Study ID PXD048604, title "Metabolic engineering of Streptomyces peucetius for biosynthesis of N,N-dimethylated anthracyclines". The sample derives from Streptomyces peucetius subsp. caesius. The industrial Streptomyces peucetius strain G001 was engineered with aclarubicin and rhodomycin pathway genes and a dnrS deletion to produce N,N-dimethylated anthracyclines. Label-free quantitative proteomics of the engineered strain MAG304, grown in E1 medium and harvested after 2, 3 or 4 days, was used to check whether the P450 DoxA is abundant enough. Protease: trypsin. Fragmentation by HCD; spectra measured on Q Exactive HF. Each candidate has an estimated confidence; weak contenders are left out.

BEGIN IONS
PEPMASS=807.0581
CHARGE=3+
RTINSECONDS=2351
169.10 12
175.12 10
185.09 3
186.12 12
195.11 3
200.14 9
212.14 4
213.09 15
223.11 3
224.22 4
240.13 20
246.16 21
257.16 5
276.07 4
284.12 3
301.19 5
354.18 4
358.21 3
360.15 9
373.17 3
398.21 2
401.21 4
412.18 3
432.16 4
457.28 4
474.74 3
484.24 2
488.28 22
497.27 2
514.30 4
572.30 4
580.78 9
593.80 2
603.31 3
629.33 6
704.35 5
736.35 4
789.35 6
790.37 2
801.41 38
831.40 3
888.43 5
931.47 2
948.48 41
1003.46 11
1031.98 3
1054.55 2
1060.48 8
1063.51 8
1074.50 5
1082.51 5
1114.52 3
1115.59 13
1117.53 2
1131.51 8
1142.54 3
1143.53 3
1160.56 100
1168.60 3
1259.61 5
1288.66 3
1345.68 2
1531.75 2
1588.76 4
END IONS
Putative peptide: (cam)-KATGVDC(cam)VGDAKPDFPTDLEAR 0.55; K(cam)ATGVDC(cam)VGDAKPDFPTDLEAR 0.20
Positional isomers that this scan does not fully resolve.
Neutral mass: 2418.152 Da
Matched peaks for the leading candidate: 175.12: y(1) +R, 246.16: y(2) +A, 488.28: y(4) +LE, 603.31: y(5) +D, 704.35: y(6) +T, 801.41: y(7) +P, 401.21: y(7)++, 948.48: y(8) +F, 474.74: y(8)++, 1063.51: y(9) +D, 1160.56: y(10) +P, 580.78: y(10)++, 1288.66: y(11) +K, 1531.75: y(14) +GDA, 1117.53: y(21)++, 186.12: b(1) +(cam)-K, 257.16: b(2) +A, 358.21: b(3) +T, 514.30: b(5) +GV, 629.33: b(6) +D, 789.35: b(7) +C(cam), 888.43: b(8) +V, 1060.48: b(10) +GD, 1131.51: b(11) +A, 1259.61: b(12) +K, 736.35: b(14)++ +PD, 1142.54: y(10)-H2O, 1143.53: y(10)-NH3, 240.13: b(2)-NH3, 398.21: b(4)-NH3, 497.27: b(5)-NH3, 1114.52: b(21)-NH3++, 185.09: PD-CO internal, 200.14: AK internal, 213.09: PD internal, 276.07: DC(cam) internal, 360.15: PDF internal, 373.17: TGVD internal, 432.16: GVDC(cam) internal